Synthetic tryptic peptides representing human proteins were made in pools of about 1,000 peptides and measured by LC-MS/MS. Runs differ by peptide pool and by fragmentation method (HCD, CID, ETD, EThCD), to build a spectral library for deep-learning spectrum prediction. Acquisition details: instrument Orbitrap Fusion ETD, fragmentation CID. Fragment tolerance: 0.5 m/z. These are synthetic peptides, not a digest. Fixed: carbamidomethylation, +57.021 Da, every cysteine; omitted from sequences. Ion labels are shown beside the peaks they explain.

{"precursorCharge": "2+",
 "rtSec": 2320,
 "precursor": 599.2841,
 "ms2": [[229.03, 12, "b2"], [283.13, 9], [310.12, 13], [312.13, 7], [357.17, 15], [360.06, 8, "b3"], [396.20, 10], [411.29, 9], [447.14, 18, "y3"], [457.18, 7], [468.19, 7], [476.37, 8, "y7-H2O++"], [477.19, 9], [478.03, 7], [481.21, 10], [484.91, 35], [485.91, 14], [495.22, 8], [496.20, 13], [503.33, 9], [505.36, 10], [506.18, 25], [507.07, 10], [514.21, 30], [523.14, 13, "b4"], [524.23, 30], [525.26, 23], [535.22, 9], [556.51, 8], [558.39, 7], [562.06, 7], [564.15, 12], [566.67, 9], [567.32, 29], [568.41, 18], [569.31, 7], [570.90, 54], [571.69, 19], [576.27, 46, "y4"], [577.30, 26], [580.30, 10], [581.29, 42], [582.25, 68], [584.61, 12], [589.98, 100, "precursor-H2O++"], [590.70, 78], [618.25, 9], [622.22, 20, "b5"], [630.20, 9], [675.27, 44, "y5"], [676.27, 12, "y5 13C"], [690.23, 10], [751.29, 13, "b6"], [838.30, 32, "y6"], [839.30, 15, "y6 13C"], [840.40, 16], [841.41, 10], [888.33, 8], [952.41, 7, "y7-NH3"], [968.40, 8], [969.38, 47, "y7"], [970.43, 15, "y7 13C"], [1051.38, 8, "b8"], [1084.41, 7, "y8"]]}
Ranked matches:
  LDMYVEWNK - 0.99
Modified residues: none
Theoretical neutral mass: 1196.5536 Da
Precursor mass error: +0.0 ppm
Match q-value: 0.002
Termini: one end was not made by the enzyme